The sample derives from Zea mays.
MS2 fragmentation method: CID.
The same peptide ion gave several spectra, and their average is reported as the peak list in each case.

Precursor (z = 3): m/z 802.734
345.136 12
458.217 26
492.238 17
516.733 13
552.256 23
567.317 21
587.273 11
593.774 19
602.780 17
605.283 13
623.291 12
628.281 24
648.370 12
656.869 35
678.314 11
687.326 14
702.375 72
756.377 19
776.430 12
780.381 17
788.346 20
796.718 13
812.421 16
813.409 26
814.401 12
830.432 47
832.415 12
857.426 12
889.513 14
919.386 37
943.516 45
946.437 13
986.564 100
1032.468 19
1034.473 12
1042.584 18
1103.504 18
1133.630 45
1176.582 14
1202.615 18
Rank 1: PFVN(+0.98)GGASGMLATC(+57.02)VIQPIDMVK
Est. probability: 0.90
Modified residues: deamidation on N4 and carbamidomethylation on C14
Intensity explained: 41%
Residues the ladder does not order: P1-G9, P18-I19, D20-K23
Peak assignments:
345.136 12 none
458.217 26 none
492.238 17 y(4)
516.733 13 none
552.256 23 none
567.317 21 none
587.273 11 none
593.774 19 none
602.780 17 none
605.283 13 none
623.291 12 none
628.281 24 none
648.370 12 none
656.869 35 none
678.314 11 none
687.326 14 none
702.375 72 y(6)
756.377 19 none
776.430 12 none
780.381 17 none
788.346 20 b(9)
796.718 13 parent-H2O 3+
812.421 16 y(7)-H2O
813.409 26 y(7)-NH3
814.401 12 y(7)-NH3 isotope
830.432 47 y(7)
832.415 12 none
857.426 12 none
889.513 14 none
919.386 37 b(10)
943.516 45 y(8)
946.437 13 none
986.564 100 none
1032.468 19 b(11)
1034.473 12 none
1042.584 18 y(9)
1103.504 18 b(12)
1133.630 45 none
1176.582 14 none
1202.615 18 y(10)